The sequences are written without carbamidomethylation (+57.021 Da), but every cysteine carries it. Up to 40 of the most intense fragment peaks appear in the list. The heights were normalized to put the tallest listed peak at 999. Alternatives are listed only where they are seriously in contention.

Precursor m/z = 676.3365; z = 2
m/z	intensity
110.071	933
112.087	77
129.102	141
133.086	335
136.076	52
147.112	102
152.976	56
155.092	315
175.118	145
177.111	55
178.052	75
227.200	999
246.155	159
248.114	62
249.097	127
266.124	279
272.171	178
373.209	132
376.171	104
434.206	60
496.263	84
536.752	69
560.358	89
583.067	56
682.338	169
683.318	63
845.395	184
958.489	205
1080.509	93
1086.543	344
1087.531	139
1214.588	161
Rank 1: HQQLYWSHPR (prob. 99%)
Modified residues: none | Formula: C62H86N20O15 | Calculated monoisotopic mass: 1350.6582 Da | Precursor error: +0.2 ppm | Share of listed intensity explained: 53% | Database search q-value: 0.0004
Peak assignments:
110.071	imm H
112.087	imm R-17
136.076	imm Y
175.118	y1
248.114	b2-18
249.097	b2-17
266.124	b2
272.171	y2
376.171	b3-18
496.263	y4
682.338	y5
845.395	y6
958.489	y7
1080.509	b8
1086.543	y8
1214.588	y9

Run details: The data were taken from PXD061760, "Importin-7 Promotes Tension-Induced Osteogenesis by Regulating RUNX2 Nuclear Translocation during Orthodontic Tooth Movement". Source species: Rattus norvegicus. Sample conditions: material: bone marrow mesenchymal stem cells (lysate); pull-down: anti-IPO7 antibody; extract: immunoprecipitate. Digestion of the proteins employed trypsin. The instrument was Q Exactive. Fragment m/z values are singly charged equivalents where a charge could be assigned, and as recorded otherwise.